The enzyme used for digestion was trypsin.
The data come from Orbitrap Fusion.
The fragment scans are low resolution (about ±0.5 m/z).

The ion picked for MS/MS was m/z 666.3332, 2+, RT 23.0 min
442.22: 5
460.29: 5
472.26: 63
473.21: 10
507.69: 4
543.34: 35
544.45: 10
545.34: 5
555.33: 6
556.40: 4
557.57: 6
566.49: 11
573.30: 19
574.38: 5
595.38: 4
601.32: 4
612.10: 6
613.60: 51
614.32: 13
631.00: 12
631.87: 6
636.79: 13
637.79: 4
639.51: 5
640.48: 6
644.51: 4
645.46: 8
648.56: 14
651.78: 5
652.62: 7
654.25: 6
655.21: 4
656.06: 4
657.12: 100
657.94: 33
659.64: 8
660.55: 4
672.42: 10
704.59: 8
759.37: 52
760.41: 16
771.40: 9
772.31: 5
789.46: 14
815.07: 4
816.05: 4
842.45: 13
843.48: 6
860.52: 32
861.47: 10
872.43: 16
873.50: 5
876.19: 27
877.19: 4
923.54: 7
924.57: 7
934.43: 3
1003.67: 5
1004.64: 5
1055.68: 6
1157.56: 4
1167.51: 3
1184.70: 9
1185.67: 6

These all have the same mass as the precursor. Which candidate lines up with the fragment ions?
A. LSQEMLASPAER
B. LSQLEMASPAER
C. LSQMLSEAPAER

C. Tally of matched b and y ions: 5 for A, 6 for B and 13 for C.

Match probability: 0.99
Matched peaks:
472.26,y4
543.34,y5
672.42,y6
759.37,y7
872.43,y8
566.49,y10²⁺
460.29,b4
573.30,b5
789.46,b7
860.52,b8
1157.56,b11
654.25,y6-H2O
442.22,b4-H2O
555.33,b5-H2O
771.40,b7-H2O
842.45,b8-H2O
657.12,p-H2O²⁺
473.21,y4 13C
544.45,y5 13C
574.38,b5 13C
760.41,y7 13C
861.47,b8 13C
873.50,y8 13C